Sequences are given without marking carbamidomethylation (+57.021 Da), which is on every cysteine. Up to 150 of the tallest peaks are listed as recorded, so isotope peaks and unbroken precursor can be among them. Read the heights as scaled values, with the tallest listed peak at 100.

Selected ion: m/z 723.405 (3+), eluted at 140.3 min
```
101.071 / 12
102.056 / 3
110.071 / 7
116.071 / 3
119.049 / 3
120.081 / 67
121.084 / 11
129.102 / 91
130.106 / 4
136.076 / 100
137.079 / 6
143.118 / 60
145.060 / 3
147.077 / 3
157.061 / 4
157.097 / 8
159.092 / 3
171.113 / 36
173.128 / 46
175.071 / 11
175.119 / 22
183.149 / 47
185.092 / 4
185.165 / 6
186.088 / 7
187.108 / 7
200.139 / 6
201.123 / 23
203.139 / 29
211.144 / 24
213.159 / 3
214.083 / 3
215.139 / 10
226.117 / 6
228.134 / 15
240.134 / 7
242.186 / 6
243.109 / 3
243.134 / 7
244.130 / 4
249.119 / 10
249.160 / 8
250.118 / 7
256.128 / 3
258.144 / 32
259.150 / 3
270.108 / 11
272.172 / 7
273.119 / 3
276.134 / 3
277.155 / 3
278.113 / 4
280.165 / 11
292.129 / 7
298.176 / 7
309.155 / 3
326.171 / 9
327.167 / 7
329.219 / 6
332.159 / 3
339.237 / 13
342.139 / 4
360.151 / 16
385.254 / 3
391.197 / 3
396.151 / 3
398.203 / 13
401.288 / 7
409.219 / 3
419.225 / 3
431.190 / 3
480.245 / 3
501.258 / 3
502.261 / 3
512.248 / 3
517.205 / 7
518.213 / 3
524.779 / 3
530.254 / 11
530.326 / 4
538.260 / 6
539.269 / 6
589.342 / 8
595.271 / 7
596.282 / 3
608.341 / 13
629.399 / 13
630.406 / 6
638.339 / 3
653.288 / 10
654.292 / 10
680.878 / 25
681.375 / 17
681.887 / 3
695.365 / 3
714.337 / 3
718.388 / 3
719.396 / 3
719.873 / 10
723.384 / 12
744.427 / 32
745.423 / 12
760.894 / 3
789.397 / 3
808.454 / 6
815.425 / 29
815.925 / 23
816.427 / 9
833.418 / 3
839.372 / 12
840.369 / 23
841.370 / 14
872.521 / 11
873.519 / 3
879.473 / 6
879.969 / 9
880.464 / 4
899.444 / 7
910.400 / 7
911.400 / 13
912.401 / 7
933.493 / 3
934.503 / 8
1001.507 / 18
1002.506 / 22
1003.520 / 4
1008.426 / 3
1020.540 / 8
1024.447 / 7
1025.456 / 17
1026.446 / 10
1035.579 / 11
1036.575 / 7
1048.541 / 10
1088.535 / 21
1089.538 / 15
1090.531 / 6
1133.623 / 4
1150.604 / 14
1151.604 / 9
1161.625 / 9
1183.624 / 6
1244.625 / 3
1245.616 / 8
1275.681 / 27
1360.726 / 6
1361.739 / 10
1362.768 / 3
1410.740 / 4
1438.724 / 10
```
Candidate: ISPIKPGDPIDYKDVELLR 0.99
Elemental formula: C99H162N24O30 | Calculated monoisotopic mass: 2167.1889 Da | Explained intensity: 32% | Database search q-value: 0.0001 | Observed mass: 2167.193 Da
Assignments: 136.076 = imm(Y) | 173.128 = a2 | 744.427 = y6 | 815.425 = y14++ | 680.878 = y11++ | 815.925 = y14++ M+1 | 201.123 = b2 | 175.119 = y1 | 681.375 = y11++ M+1 | 1150.604 = y9 | 608.341 = internal PIKPGD | 339.237 = internal PIK | 398.203 = internal KPGD | 629.399 = y5 | 280.165 = b3-H2O | 872.521 = y7 | 270.108 = internal PGD | 1035.579 = y8 | 879.969 = y15++ M+1 | 1151.604 = y9 M+1 | 326.171 = internal DPI | 816.427 = y14++ M+2 | 401.288 = y3 | 595.271 = internal PGDPID | 298.176 = b3 | 1036.575 = y8 M+1 | 808.454 = b8 | 879.473 = y15++ | 137.079 = imm(Y) M+1 | 630.406 = y5 M+1 | 530.326 = y4 | 880.464 = y15++ M+2 | 1133.623 = b11 | 873.519 = y7 M+1 | 480.245 = internal PGDPI | 102.056 = imm(E)

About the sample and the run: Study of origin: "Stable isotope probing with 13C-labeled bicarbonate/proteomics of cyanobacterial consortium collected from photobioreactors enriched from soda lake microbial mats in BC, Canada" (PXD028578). Sample details: organism: cyanobacterial consortium (Candidatus Phormidium alkaliphilum with heterotrophic bacteria); material: cell pellet; treatment: 13C-bicarbonate (2% 13C); setting: stirred photobioreactor, 16:8 h light:dark. Protein digestion was performed with trypsin. Instrument: Q Exactive (fragmentation by HCD).